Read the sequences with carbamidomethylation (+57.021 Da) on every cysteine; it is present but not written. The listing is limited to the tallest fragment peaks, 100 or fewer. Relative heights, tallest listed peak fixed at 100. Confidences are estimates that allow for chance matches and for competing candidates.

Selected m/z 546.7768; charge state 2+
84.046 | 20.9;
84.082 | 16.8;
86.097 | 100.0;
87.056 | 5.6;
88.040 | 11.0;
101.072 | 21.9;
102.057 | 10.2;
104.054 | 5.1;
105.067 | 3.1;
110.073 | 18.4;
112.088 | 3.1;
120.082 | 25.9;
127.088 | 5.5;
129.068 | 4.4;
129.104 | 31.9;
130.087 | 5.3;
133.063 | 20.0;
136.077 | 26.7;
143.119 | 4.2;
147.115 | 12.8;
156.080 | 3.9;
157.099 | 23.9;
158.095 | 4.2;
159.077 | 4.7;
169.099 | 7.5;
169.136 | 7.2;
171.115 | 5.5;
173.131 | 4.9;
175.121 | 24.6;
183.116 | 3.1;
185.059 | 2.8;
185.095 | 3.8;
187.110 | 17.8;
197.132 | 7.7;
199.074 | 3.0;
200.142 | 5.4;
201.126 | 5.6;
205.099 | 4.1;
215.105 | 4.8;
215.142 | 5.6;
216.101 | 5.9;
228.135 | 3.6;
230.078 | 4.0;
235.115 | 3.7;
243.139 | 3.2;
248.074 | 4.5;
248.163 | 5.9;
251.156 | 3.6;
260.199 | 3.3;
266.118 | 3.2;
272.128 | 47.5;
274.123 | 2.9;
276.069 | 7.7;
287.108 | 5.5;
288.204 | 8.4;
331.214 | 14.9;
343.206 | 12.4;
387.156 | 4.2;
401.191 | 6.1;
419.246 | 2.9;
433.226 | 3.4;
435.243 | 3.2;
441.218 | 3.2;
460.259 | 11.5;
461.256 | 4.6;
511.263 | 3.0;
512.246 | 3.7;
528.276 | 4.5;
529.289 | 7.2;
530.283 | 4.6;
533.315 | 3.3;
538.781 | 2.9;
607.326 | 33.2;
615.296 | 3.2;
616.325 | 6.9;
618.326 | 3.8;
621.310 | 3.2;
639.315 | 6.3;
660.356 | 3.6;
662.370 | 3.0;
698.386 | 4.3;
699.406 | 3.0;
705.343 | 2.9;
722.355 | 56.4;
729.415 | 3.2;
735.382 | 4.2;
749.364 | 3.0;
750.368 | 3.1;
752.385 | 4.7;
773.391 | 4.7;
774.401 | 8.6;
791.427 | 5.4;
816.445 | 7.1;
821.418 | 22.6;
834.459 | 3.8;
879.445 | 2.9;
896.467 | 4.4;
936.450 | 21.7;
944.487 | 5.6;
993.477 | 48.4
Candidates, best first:
1) VGDVDFEGVR (almost certain, 99%)
Molecular formula: C47H73N13O17 | Intensity explained: 42% | Bonds covered: 8 of 9 | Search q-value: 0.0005 | Protein: Bifunctional methylenetetrahydrofolate dehydrogenase/cyclohydrolase, mitochondrial (MTHFD2, P13995) | Location: 290-299 | Taxon: Homo sapiens | Measured neutral mass: 1091.539 Da | Residues whose order the peaks leave open: G8-V9
Peak labels: 722.36 y6 | 993.48 y9 | 272.13 b3 | 607.33 y5 | 129.10 a2 | 120.08 imm(F) | 175.12 y1 | 157.10 b2 | 821.42 y7 | 936.45 y8 | 84.05 imm(E-H2O) | 331.21 y3 | 460.26 y4 | 88.04 imm(D) | 102.06 imm(E) | 158.10 y1-NH3 | 387.16 internal GDVD | 112.09 imm(R-NH3)

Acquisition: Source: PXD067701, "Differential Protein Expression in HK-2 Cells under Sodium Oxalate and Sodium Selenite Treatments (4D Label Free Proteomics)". Source species: Homo sapiens. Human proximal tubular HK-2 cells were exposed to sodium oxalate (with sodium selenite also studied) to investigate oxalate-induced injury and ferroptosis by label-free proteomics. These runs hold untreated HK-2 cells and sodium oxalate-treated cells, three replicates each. Sample details: strain: HK-2; material: cells. Enzyme: trypsin. Fragmentation: HCD; instrument: Q Exactive.